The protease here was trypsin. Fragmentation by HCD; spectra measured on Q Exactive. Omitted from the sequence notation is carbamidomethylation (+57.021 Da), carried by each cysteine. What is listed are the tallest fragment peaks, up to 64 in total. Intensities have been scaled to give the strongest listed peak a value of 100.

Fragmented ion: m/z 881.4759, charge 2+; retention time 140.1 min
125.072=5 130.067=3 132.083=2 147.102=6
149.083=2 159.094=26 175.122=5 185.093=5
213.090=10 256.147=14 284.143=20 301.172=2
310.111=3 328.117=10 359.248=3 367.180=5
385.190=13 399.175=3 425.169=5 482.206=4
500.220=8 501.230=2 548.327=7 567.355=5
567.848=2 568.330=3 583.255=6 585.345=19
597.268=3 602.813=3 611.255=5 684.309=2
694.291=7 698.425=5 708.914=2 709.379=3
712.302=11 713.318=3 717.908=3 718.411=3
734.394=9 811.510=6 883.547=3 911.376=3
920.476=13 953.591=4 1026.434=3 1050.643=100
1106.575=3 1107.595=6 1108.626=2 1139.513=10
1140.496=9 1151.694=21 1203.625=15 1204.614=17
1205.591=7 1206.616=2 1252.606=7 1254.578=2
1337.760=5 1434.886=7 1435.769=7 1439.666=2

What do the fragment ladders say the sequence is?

The neutral mass is 1760.937 Da for the 2+ precursor at m/z 881.4759.

y series | from C-terminus | start H2O + H+ (19.018):
y1 175.122: +156.104 = R
y3 359.248: +184.126 = a gap that could be A + L/I
y5 585.345: +226.097 = a gap that could be E + P
y6 698.425: +113.080 = L/I
y7 811.510: +113.085 = L/I
y9 953.591: +142.081 = tentatively A + A
y10 1050.643: +97.052 = P
y11 1151.694: +101.051 = T
y12 1337.760: +186.066 = W
Step from the last y ion to MH+: 424.18 = a gap that this step does not resolve

The b ions, taken from the N-terminus, build up from a proton (1.007):
b2 213.090: +212.083 = a gap that could be D + P
b3 328.117: +115.027 = D
b4 425.169: +97.052 = P
b5 611.255: +186.086 = W
b6 712.302: +101.047 = T

Putting the steps together: {212.083}DPWTP{142.081}LL{226.097}{184.126}R. This is not a full sequence. Each L may be isoleucine.

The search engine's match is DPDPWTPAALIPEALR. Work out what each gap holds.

212.083: DP, 212.080 by calculation
142.081: AA, 142.074 by calculation
226.097: PE, 226.095 by calculation
184.126: AL, 184.121 by calculation
The peptide's calculated mass is 1760.910 Da.

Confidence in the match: 99%
Ion assignments: 175.122 y1 | 359.248 y3 | 585.345 y5 | 698.425 y6 | 811.510 y7 | 953.591 y9 | 1050.643 y10 | 1151.694 y11 | 1337.760 y12 | 717.908 y13++ | 213.090 b2 | 328.117 b3 | 425.169 b4 | 611.255 b5 | 712.302 b6 | 567.355 y11-H2O++ | 708.914 y13-H2O++ | 310.111 b3-H2O | 694.291 b6-H2O | 185.093 a2 | 583.255 a5 | 684.309 a6 | 256.147 internal PW-CO | 284.143 internal PW | 367.180 internal PWT-H2O | 385.190 internal PWT | 500.220 internal DPWT | 159.094 immonium W | 718.411 y13++ M+1